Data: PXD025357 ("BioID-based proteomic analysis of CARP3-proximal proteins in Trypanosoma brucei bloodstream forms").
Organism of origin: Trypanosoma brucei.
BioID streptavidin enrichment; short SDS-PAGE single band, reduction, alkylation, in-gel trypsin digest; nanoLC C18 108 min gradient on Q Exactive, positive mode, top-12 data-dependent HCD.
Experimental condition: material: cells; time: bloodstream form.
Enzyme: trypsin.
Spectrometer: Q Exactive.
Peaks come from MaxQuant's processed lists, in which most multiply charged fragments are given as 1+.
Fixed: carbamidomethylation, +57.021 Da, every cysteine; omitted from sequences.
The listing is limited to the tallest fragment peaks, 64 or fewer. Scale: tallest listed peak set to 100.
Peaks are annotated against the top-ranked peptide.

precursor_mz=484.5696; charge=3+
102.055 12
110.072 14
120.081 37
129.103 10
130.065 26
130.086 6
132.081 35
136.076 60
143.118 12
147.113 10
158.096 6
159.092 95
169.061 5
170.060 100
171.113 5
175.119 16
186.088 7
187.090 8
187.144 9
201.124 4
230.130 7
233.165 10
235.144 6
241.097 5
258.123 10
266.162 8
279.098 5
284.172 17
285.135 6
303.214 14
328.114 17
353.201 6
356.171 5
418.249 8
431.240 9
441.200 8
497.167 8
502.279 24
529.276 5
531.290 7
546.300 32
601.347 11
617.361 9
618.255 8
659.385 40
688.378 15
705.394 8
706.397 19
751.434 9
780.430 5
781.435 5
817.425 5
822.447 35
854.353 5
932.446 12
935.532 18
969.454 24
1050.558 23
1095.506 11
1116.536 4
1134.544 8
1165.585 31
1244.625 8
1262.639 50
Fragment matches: y(1) +K (147.113); y(2) +H (284.172); y(3) +F (431.240); y(4) +A (502.279); y(5) +V (601.347); y(6) +S (688.378); y(7) +E (817.425); y(8) +D (932.446); y(9) +Y (1095.506); b(2) +WA (258.123); y(1)-H2O (129.103); y(1)-NH3 (130.086); y(2)-H2O (266.162); a(2) (230.130); int. AFH (356.171); imm. E (102.055); imm. H (110.072); imm. F (120.081); imm. Y (136.076); imm. W (159.092)
Possible sequences:
1) WAVYDESVAFHK 99%
Formula: C69H94N16O19 | Calculated mass: 1450.6881 Da | Precursor mass error: -0.8 ppm | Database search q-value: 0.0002 | From protein: Protein kinase, putative (Tb10.389.1730, Q389D8) | Residues: 341-352 | Observed mass: 1450.687 Da